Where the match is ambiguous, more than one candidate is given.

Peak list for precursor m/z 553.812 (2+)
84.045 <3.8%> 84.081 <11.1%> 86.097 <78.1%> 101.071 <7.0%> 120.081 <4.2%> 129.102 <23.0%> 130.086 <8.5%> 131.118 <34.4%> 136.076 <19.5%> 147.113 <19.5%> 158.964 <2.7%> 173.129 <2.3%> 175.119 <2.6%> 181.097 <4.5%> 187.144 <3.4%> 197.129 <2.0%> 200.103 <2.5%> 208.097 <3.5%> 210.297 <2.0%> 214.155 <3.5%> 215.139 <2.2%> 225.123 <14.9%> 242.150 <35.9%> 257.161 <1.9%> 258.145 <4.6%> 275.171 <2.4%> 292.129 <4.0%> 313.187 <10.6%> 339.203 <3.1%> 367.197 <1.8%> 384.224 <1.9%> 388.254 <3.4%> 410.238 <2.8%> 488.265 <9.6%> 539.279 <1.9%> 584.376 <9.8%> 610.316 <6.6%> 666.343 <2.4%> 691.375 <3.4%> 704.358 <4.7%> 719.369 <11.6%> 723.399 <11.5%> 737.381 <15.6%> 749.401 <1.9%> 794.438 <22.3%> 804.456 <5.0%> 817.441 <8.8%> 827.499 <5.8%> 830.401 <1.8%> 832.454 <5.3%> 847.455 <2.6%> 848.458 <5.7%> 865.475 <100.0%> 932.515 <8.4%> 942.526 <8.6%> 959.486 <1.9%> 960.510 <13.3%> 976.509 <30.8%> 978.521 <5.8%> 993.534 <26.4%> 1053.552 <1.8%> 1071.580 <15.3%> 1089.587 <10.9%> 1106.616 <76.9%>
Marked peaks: 147.113 [y1], 275.171 [y2], 388.254 [y3], 539.279 [y4], 610.316 [y5], 723.399 [y6], 794.438 [y7], 865.475 [y8], 993.534 [y9], 242.150 [b2], 313.187 [b3], 384.224 [b4], 719.369 [b7], 832.454 [b8], 960.510 [b9], 129.102 [y1-H2O], 130.086 [y1-NH3], 257.161 [y2-H2O], 258.145 [y2-NH3], 976.509 [y9-NH3], 488.265 [y9-H2O++], 225.123 [b2-NH3], 367.197 [b4-NH3], 214.155 [a2], 691.375 [a7], 804.456 [a8], 932.515 [a9], 1106.616 [prec], 200.103 [int QA], 84.045 [immonium Q-NH3], 84.081 [immonium K-NH3], 86.097 [immonium L/I], 101.071 [immonium Q]
Plausible peptides: {"LQAALAELQK plus a sodium ion in place of a proton (+21.982 Da), site not determined": "90%"}
From protein: Uncharacterized protein (NCAV_1579, A0A2K5AT13); Species: Candidatus Nitrosocaldus; Precursor neutral mass: 1105.609 Da

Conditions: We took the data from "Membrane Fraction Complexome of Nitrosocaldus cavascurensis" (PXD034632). Biological source: Candidatus Nitrosocaldus cavascurensis. The proteins were cleaved with trypsin. The instrument was Q Exactive HF. Fragments with a clear isotope pattern were recalculated as singly charged ions.